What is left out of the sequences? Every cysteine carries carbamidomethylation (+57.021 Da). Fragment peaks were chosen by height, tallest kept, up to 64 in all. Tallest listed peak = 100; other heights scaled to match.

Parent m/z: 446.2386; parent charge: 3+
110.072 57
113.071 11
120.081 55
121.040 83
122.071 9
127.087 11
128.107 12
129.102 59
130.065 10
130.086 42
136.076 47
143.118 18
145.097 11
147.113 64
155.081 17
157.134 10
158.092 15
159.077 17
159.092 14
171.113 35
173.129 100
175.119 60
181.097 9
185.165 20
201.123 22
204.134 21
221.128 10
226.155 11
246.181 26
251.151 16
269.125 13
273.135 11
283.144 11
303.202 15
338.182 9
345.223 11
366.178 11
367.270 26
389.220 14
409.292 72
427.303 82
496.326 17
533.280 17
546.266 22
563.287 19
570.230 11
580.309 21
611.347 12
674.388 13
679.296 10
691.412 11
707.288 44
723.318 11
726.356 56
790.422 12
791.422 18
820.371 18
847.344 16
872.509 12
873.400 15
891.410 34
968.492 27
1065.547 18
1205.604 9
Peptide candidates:
1. LGTPGNWDHIVK: 0.99
Modifications: none; Precursor mass error: +0.3 ppm; Cleavages seen: 7 of 11; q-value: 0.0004; Species: Spodoptera frugiperda; Observed mass: 1335.694 Da
Annotation:
110.072 57 imm H
113.071 11 n/a
120.081 55 n/a
121.040 83 n/a
122.071 9 n/a
127.087 11 n/a
128.107 12 n/a
129.102 59 y1-H2O
130.065 10 n/a
130.086 42 y1-NH3
136.076 47 n/a
143.118 18 a2
145.097 11 n/a
147.113 64 y1
155.081 17 n/a
157.134 10 n/a
158.092 15 n/a
159.077 17 n/a
159.092 14 imm W
171.113 35 b2
173.129 100 n/a
175.119 60 n/a
181.097 9 n/a
185.165 20 n/a
201.123 22 n/a
204.134 21 n/a
221.128 10 n/a
226.155 11 n/a
246.181 26 y2
251.151 16 n/a
269.125 13 internal PGN
273.135 11 n/a
283.144 11 n/a
303.202 15 n/a
338.182 9 n/a
345.223 11 n/a
366.178 11 internal DHI
367.270 26 n/a
389.220 14 n/a
409.292 72 n/a
427.303 82 n/a
496.326 17 y4
533.280 17 y9 2+
546.266 22 b10 2+
563.287 19 n/a
570.230 11 internal PGNWD
580.309 21 n/a
611.347 12 y5
674.388 13 n/a
679.296 10 n/a
691.412 11 n/a
707.288 44 internal PGNWDH
723.318 11 n/a
726.356 56 b7
790.422 12 n/a
791.422 18 n/a
820.371 18 n/a
847.344 16 n/a
872.509 12 n/a
873.400 15 n/a
891.410 34 n/a
968.492 27 y8
1065.547 18 y9
1205.604 9 y11-H2O

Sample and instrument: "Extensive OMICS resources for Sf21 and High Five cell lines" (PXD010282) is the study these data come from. The study's record names Spodoptera frugiperda and Trichoplusia ni. Recorded for this sample: strain: Sf21; material: cells; extract: tryptic peptides, high pH reversed-phase prefractionated; method: MaxQuant Andromeda peak list, HCD FTMS. Cleavage enzyme: trypsin. Multiply charged fragments may be listed at their singly charged m/z, since the data were charge-deconvoluted.